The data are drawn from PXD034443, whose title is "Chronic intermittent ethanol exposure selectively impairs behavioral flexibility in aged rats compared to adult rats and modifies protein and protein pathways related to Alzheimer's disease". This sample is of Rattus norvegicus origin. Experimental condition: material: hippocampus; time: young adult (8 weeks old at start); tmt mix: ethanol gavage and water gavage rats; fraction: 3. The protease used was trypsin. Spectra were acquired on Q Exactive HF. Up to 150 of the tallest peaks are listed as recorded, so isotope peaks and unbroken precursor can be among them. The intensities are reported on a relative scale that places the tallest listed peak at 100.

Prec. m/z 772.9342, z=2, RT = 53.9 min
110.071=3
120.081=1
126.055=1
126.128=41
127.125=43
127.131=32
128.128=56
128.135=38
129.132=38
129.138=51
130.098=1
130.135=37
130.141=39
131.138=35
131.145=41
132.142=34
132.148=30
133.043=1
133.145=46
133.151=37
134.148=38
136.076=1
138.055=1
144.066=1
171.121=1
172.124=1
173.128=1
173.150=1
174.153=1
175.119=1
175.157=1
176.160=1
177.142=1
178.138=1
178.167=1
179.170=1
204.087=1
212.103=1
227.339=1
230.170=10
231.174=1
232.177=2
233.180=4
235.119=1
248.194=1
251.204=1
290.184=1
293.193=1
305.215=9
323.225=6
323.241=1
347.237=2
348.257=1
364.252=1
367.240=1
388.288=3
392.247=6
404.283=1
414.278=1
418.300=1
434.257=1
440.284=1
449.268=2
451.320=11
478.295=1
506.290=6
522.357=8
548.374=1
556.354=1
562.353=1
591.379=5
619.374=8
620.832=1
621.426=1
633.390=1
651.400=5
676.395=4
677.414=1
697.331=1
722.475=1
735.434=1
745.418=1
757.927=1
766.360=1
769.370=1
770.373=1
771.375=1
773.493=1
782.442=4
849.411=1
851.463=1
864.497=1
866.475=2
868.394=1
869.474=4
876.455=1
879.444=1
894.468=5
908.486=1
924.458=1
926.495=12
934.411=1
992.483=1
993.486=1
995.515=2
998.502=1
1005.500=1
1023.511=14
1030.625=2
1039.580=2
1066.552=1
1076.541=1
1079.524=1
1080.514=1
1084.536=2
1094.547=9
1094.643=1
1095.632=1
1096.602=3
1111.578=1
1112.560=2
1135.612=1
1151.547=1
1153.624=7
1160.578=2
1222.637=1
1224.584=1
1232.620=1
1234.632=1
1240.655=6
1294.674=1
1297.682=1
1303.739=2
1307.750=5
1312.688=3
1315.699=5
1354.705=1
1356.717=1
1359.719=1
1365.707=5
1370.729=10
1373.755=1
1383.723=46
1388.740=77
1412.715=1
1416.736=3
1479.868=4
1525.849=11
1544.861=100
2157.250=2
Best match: [+304.2071]-SGGIGSMEAK[+304.2071]
Assignment confidence: 0.99
Close rivals: none in contention
Modifications: a TMTpro tag on the N-terminus and a TMTpro tag on K10 | Molecular formula: C53[13C]14H115N13[15N]4O21S | Theoretical neutral mass: 1543.8525 Da | Precursor error: +0.9 ppm | Bond coverage: 9 of 9 | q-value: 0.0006 | Protein match: Phosphoribosylformylglycinamidine synthase (Pfas, D4AB17) | Species: Rattus norvegicus | Neutral mass: 1543.854 Da | Residues whose order the peaks leave open: none
Interpreted peaks: 1544.861 prec; 128.128 reporter; 129.138 reporter; 133.145 reporter; 127.125 reporter; 126.128 reporter; 131.145 reporter; 130.141 reporter; 129.132 reporter; 128.135 reporter; 134.148 reporter; 130.135 reporter; 133.151 reporter; 131.138 reporter; 132.142 reporter; 127.131 reporter; 132.148 reporter; 1023.511 b8; 926.495 y6; 451.320 y1; 305.215 cleaved tag; 1094.547 b9; 522.357 y2; 619.374 b4; 1153.624 y9; 392.247 b1; 506.290 b3; 651.400 y3; 591.379 a4; 894.468 b7; 676.395 b5; 782.442 y4; 869.474 y5; 1096.602 y8; 449.268 b2; 1039.580 y7; 995.515 a8; 866.475 a7; 876.455 b7-H2O; 364.252 a1; 745.418 b6-H2O; 1066.552 a9; 908.486 y6-H2O; 633.390 y3-H2O; 478.295 a3; 1076.541 b9-H2O; 1005.500 b8-H2O; 1135.612 y9-H2O; 851.463 y5-H2O